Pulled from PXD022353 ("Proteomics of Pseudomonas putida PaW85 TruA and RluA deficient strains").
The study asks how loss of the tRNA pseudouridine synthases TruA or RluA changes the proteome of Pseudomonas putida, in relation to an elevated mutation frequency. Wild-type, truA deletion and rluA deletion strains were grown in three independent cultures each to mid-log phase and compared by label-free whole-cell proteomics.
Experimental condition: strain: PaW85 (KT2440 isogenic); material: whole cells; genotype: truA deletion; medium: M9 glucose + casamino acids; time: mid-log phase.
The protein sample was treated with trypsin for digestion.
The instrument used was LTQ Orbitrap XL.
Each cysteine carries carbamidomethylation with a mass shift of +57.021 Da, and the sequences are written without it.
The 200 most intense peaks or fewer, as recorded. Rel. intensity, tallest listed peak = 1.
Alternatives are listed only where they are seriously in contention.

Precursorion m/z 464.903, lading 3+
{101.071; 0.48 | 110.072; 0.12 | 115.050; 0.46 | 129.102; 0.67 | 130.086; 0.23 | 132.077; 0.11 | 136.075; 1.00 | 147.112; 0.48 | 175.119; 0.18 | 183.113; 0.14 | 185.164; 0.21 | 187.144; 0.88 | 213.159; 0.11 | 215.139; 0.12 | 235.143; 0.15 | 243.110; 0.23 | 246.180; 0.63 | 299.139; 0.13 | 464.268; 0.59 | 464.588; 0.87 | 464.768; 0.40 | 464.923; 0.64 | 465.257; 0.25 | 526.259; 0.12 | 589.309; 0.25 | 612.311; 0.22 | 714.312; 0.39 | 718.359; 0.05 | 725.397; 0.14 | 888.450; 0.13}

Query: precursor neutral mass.
Mass (neutral) 1391.687 Da, computed as (m/z − 1.00728) × 3.

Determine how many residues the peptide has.
12 residues long.

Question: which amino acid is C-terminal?
Residue: lysine (K).

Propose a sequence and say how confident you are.
1. GGQVYYLHNDVK: near certain

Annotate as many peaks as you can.
| m/z | ion |
|---|---|
| 136.075 | imm. Y |
| 129.102 | y1-H2O |
| 246.180 | y2 |
| 147.112 | y1 |
| 101.071 | imm. Q |
| 115.050 | b2 |
| 130.086 | y1-NH3 |
| 243.110 | b3 |
| 612.311 | y5 |
| 725.397 | y6 |
| 888.450 | y7 |
| 110.072 | imm. H |
| 526.259 | y8++ |

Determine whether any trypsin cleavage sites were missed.
None.

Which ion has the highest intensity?
At m/z 136.075: imm. Y, corresponding to the immonium ion of tyrosine.

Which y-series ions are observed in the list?
y1, y2, y5, y6, y7 and y8.

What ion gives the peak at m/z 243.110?
The m/z 243.110 peak is b3, meaning the first 3 residues (GGQ), charge 1+.